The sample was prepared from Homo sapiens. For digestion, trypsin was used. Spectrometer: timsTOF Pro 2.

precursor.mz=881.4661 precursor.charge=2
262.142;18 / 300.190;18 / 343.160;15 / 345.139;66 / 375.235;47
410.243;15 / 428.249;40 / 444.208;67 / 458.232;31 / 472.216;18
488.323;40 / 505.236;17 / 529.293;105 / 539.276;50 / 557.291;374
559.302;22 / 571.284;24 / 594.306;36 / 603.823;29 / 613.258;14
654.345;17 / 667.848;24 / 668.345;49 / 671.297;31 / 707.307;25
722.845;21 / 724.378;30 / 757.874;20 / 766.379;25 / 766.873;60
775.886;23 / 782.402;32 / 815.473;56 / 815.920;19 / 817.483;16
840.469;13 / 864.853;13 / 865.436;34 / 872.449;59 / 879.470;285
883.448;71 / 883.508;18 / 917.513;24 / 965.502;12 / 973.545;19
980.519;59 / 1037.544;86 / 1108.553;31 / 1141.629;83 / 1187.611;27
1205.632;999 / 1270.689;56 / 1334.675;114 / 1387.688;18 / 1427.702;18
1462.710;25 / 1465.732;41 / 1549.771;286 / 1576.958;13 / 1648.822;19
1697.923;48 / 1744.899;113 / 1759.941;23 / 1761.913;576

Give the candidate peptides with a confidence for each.
1) IVSQEPAGTPM[+15.9949]FLLSR, very high, 99%

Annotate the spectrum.
y(3) 375.235, y(4) 488.323, y(7) 879.470, y(9) 1037.544, y(11) 1205.632, y(12) 1334.675, y(12)(2+) 667.848, y(14) 1549.771, y(15) 1648.822, b(3) 300.190, b(4) 428.249, b(5) 557.291, b(6) 654.345, b(8) 782.402, b(9) 883.448, b(13) 1387.688, y(7)-CH4SO 815.473, y(9)-CH4SO 973.545, y(11)-CH4SO 1141.629, y(11)-H2O 1187.611, y(11)-H2O(2+) 594.306, y(14)-H2O(2+) 766.379, y(14)-NH3(2+) 766.873, y(15)-H2O(2+) 815.920, b(4)-H2O 410.243, b(5)-H2O 539.276, b(9)-H2O 865.436, a(5) 529.293, p-H2O(2+) 872.449, p 1761.913, int(SQE) 345.139, int(VSQE) 444.208

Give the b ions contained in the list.
b3, b4, b5, b6, b8, b9 and b13.